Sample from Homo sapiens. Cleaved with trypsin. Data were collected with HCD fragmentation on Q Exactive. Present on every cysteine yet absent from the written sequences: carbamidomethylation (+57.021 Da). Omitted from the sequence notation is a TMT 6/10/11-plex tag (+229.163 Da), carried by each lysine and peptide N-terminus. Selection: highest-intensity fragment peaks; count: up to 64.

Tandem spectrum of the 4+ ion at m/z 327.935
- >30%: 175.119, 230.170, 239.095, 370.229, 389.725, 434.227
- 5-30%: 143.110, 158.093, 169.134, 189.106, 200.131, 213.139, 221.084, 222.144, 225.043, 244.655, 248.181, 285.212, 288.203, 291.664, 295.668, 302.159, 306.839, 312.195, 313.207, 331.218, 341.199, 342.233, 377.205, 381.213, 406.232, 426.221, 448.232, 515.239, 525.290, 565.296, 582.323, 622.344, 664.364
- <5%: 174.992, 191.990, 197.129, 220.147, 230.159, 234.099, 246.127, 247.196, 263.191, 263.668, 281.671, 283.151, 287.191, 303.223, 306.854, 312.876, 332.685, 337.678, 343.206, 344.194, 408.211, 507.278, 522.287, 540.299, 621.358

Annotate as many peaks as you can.
158.09 y1-NH3
175.12 y1
230.17 intact tag
283.15 y5-NH3(2+)
291.66 y5(2+)
313.21 y2-H2O
331.22 y2
332.69 y6-NH3(2+)
341.20 y6(2+)
370.23 b2-CH4SO
377.21 b1
381.21 y7-NH3(2+)
389.73 y7(2+)
406.23 a2
408.21 GGHR internal
434.23 b2
448.23 PVGGH internal
565.30 y5-NH3
582.32 y5
664.36 y6-NH3

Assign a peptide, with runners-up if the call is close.
M[Oxidation]GPPVGGHRR
ID confidence: almost certain
Other possibilities: -

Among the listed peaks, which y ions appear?
y1, y2, y5, y6 and y7.

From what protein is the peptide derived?
Heterogeneous nuclear ribonucleoprotein L (HNRNPL, P14866), residues 345 to 354.

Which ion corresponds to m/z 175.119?
The ion y1 accounts for m/z 175.119: the last residue (R), charge 1+.